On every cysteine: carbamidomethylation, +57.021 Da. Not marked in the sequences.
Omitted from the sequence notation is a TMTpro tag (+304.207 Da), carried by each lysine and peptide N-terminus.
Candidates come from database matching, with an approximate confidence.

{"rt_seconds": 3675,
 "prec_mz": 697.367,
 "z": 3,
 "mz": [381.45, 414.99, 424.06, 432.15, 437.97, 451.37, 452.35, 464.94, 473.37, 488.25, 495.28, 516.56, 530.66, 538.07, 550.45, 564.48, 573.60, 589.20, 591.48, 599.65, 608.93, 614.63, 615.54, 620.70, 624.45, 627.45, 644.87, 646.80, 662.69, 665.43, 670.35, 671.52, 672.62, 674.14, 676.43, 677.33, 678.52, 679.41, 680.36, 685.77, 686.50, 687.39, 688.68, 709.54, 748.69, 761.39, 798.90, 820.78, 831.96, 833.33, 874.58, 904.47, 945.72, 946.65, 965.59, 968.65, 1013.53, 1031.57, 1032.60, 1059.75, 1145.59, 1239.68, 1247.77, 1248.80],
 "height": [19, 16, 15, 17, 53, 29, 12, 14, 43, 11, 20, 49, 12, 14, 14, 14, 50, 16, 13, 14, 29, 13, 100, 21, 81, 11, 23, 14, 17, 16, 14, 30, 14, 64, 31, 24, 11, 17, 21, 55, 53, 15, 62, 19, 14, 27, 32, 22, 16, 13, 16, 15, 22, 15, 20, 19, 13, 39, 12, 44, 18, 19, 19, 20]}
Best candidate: ATINGIANPTM(ox)PEVGER
Confidence in the match: strong
Mods: oxidation on M11
Theoretical neutral mass: 2089.0798 Da
Protein: Polyribonucleotide nucleotidyltransferase (pnp, A0A5P2CZP6)
Measured neutral mass: 2089.079 Da
Order not fixed by the main ion series: A1-G5, P9-M11, P12-R17
Peak identities: {"y6": 686.50, "y10++": 573.60, "y9++": 516.56, "b8": 1059.75, "b7++": 473.37, "y9": 1031.57, "y11++": 608.93, "b7": 945.72, "y10": 1145.59, "b6": 874.58, "y12++": 665.43, "y6 isotope": 687.39, "b7 isotope": 946.65, "b8++": 530.66, "y9 isotope": 1032.60}

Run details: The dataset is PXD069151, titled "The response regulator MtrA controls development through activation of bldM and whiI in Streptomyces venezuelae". organism=Streptomyces venezuelae. Sample details: strain: NRRL B-65442; material: mycelium from agar colonies; time: 5 days; mixed channels: wild type and mtrA deletion, each on MYM agar and R2YE agar; genome: NZ_CP018074.1. The protease here was trypsin. Spectra were recorded on Orbitrap Eclipse using CID fragmentation. Fragment masses are of low resolution, good to about 0.5 m/z.